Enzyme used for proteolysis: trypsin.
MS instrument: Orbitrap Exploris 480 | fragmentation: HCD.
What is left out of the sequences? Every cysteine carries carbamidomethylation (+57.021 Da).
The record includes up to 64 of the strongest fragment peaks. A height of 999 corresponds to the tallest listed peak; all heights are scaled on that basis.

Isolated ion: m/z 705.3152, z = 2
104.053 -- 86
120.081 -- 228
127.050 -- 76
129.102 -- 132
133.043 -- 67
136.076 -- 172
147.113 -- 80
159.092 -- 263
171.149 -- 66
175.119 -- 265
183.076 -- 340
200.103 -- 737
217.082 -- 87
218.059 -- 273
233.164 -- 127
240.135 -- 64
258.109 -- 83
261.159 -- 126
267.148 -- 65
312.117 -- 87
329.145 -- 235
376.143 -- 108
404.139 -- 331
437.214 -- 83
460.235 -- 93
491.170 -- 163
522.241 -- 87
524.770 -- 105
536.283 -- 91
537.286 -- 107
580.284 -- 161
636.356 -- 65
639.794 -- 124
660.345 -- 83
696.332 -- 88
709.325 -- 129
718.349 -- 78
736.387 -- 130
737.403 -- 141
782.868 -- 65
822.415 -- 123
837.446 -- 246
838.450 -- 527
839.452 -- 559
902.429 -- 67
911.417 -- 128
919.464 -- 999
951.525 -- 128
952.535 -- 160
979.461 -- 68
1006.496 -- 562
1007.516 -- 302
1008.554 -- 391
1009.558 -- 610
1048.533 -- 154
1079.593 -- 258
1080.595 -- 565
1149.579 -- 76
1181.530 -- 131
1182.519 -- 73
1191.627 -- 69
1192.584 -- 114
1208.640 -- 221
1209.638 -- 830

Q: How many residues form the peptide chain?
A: The peptide has 12 residues.

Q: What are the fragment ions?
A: y1 +R 175.119 | y5 580.284 | y6 +E 709.325 | y7 +L 822.415 | y8 +P 919.464 | y8²⁺ 460.235 | y9 +S 1006.496 | y10 +W 1192.584 | b2 +CG 218.059 | b3 +W 404.139 | b4 +S 491.170 | y8-NH3 902.429 | a1 133.043 | a3 376.143 | immonium F 120.081 | immonium W 159.092

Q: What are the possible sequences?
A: CGWSPLEGNSFR 0.99
Further peaks fit a co-eluting peptide: AQEAGITTVVFDR [z=2] - b2 200.103 | b3 329.145 | y3 437.214 | y4 536.283 | y7 837.446